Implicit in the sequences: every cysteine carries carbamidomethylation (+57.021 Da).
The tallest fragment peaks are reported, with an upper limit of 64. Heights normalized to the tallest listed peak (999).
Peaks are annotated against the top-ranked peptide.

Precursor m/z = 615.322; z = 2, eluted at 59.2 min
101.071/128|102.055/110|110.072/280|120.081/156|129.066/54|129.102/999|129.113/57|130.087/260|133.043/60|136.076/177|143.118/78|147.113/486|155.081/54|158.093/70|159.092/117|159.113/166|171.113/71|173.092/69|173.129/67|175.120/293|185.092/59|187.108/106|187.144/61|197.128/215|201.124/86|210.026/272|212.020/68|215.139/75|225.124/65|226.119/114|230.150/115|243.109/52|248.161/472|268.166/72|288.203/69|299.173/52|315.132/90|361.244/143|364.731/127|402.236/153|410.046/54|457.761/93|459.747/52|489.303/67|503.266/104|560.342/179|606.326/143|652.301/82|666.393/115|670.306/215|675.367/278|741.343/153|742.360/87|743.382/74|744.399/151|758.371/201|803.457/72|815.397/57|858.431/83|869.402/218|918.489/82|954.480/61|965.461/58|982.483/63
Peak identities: 147.113: y1, 248.161: y2, 361.244: y3, 489.303: y4, 560.342: y5, 675.367: y6, 803.457: y7, 402.236: y7++, 918.489: y8, 459.747: y8++, 503.266: y9++, 225.124: b2, 670.306: b6, 741.343: b7, 869.402: b8, 982.483: b9, 129.102: y1-H2O, 130.087: y1-NH3, 230.150: y2-H2O, 652.301: b6-H2O, 965.461: b9-NH3, 197.128: a2, 173.129: int. LS-CO, 187.144: int. LT-CO, 201.124: int. LS, 215.139: int. LT, 315.132: int. DAQ, 101.071: immonium Q
Leading candidate: [-17.0265]-QLSDKDAQLTK
ID confidence: 99%
Competing matches: none close
Modifications: cyclisation to pyroglutamate on the N-terminus
Molecular formula: C52H88N14O20
Theoretical neutral mass: 1228.6299 Da
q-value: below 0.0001
From protein: Uncharacterized protein (DPMN_088340, A0A9D4QX75)
Precursor neutral mass: 1228.629 Da

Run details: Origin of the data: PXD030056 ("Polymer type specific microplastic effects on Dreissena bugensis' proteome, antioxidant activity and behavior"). The biological material was derived from Dreissena rostriformis bugensis. Experimental condition: material: digestive gland. Protease used: trypsin. Source instrument: Q Exactive HF-X.